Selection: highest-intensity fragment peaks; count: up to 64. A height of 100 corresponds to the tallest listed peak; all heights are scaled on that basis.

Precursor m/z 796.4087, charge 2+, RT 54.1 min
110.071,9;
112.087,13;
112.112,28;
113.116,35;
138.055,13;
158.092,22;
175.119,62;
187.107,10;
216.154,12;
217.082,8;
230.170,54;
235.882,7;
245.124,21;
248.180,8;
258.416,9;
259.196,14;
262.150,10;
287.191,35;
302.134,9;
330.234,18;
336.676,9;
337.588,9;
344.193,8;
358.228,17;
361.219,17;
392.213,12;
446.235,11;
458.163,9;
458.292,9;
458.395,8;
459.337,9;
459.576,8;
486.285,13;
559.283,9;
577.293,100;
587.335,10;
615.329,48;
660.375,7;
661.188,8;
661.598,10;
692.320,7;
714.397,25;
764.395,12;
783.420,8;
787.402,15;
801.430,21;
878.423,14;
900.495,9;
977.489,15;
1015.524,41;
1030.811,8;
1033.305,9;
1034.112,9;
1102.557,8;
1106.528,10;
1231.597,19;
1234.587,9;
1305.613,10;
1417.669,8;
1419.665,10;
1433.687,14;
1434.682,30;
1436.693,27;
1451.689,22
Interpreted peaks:
175.119 y1 +R
262.150 y2 +S
361.219 y3 +V
577.293 y5 +SE
692.320 y6 +D
878.423 y8 +SV
977.489 y9 +V
1106.528 y10 +E
1234.587 y11 +Q
287.191 b1 +(tmt)-G
358.228 b2 +A
486.285 b3 +Q
615.329 b4 +E
714.397 b5 +V
801.430 b6 +S
900.495 b7 +V
1015.524 b8 +D
1102.557 b9 +S
1231.597 b10 +E
158.092 y1-NH3
245.124 y2-NH3
344.193 y3-NH3
559.283 y5-H2O
783.420 b6-H2O
259.196 a1
330.234 a2
458.292 a3
587.335 a4
787.402 p-H2O 2+
187.107 internal-VS
217.082 internal-SE
302.134 internal-SVD
112.087 immonium R-NH3
230.170 tag ion
Likeliest peptide: (tmt)-GAQEVSVDSEVSR
Chance of being right: 99%
Not ruled out: nothing close
PTMs: a TMT 6/10/11-plex tag on the N-terminus
Theoretical neutral mass: 1590.8052 Da
Mass error: -1.5 ppm
Explained intensity: 65%
Source protein: Biorientation of chromosomes in cell division protein 1-like 1 (Bod1l, E9Q6J5)
Organism: Mus musculus
Neutral mass: 1590.803 Da
Order not fixed by the main ion series: none

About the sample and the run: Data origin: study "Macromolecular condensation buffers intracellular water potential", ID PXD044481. The sample was sourced from Mus musculus. Sample details: material: primary lung fibroblasts; tmt channels: control, hypoosmotic, hyperosmotic, low temperature, high temperature (duplicates) mixed in one run. Proteolytic enzyme: trypsin. Instrument used: Q Exactive. Fragmentation used: HCD.